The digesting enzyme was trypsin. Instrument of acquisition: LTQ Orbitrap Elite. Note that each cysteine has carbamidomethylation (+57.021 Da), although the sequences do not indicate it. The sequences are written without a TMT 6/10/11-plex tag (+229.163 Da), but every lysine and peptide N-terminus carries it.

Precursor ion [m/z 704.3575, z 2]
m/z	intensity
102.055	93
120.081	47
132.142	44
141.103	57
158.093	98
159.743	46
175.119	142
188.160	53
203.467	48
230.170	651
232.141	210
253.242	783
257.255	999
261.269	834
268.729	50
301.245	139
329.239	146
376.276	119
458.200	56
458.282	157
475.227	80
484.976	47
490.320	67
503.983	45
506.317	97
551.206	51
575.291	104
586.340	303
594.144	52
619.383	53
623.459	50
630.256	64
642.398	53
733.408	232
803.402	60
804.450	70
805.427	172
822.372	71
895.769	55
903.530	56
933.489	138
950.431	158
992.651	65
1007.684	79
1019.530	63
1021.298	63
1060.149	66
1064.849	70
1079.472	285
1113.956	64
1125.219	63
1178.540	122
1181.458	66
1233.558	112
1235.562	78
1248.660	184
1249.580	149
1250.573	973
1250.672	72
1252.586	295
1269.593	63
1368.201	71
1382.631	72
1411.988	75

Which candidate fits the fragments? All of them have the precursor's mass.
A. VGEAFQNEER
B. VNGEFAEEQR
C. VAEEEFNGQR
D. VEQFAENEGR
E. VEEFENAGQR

The answer is D. Tally of matched b and y ions: 6 for A, 3 for B, 3 for C, 12 for D and 5 for E.

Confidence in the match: confident, 99%
Peak assignments: Imm-E at 102.06; Imm-F at 120.08; y1-NH3 at 158.09; y1 at 175.12; cleaved tag at 230.17; y2 at 232.14; a1 at 301.25; b1 at 329.24; y4-NH3 at 458.20; b2 at 458.28; y4 at 475.23; b3 at 586.34; b4 at 733.41; b5 at 804.45; y7 at 822.37; b6 at 933.49; y8 at 950.43; y9 at 1079.47